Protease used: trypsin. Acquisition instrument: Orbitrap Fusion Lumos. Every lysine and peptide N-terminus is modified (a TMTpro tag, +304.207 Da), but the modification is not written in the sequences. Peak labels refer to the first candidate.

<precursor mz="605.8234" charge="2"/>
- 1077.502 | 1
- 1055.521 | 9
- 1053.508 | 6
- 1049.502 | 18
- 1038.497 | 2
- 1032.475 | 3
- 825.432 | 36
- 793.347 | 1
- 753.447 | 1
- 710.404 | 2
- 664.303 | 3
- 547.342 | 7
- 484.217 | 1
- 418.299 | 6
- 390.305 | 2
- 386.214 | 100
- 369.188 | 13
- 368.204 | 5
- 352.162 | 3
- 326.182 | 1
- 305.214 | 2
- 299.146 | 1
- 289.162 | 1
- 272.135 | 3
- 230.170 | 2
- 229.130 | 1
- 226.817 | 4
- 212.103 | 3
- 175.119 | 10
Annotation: 175.119: y1, 289.162: y2, 386.214: y3, 664.303: y5, 793.347: y6, 418.299: b1, 547.342: b2, 710.404: b3, 825.432: b4, 272.135: y2-NH3, 368.204: y3-H2O, 369.188: y3-NH3, 484.217: y4-NH3, 390.305: a1, 212.103: internal PN, 305.214: intact tag
Top candidate: LEYDPNR
Assignment confidence: 50%
Alternative assignments: IEYDPNR (prob. 50%)